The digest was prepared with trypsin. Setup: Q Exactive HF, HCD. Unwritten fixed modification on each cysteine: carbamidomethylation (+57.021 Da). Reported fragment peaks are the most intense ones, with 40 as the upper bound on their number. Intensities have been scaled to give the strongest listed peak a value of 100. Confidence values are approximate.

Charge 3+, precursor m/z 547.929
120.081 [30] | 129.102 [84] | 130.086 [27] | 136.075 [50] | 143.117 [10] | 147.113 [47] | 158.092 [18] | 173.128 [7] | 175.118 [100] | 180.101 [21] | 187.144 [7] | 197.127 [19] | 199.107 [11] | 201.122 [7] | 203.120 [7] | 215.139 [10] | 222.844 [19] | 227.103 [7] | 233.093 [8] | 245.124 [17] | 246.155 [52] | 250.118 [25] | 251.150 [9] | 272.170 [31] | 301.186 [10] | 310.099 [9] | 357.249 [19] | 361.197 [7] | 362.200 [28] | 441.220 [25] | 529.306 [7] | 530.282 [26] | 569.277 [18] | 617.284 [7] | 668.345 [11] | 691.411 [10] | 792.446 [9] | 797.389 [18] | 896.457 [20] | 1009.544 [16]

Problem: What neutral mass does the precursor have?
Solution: 1640.765 Da, calculated as (m/z − 1.00728) × 3.

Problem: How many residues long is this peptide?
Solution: Length: 13 residues.

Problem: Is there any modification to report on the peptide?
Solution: Yes. Mods: oxidation on M3.

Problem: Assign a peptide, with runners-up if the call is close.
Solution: NYM[Oxidation]AHLVEVQHER
Estimated probability: 0.99

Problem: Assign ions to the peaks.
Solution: y1 (175.118), immonium Y (136.075), a2 (250.118), y3 (441.220), y7 (896.457), y1-NH3 (158.092), y6 (797.389), y4 (569.277), y8 (1009.544), y5 (668.345)